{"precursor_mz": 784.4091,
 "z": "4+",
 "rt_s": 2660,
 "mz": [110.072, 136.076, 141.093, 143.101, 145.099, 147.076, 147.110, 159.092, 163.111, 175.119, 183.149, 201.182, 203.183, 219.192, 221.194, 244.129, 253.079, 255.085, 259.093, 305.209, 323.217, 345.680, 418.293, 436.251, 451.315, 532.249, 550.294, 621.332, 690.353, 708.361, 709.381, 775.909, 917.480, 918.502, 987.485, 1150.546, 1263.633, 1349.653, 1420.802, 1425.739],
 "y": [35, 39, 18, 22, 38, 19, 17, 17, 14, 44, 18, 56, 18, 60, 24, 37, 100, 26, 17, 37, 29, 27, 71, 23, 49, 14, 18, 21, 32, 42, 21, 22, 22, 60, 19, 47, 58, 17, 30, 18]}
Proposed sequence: [+304.2054]-MNASPLPSNTAEAEMLLQSHQEK[+304.2054]
Match confidence: strong, 90%
Modifications: an iTRAQ 8-plex tag on the N-terminus and an iTRAQ 8-plex tag on K23
Calculated monoisotopic mass: 3133.5997 Da
Error: +2.4 ppm
Backbone bonds with an ion: 7 of 22
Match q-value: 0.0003
Fragment annotation: b6 918.502, y1 451.315, b4 708.361, tag ion 305.209, imm(H) 110.072, b4-H2O 690.353, b1 436.251, b3 621.332, y9 2+ 709.381, b2 550.294

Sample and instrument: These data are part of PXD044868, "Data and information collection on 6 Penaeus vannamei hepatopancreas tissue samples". Derived from Penaeus vannamei. Conditions of this sample: material: hepatopancreas; treatment: white spot syndrome virus infection; time: 12 h post infection. Proteins were cut into peptides with trypsin. The mass spectrometer was Q Exactive HF.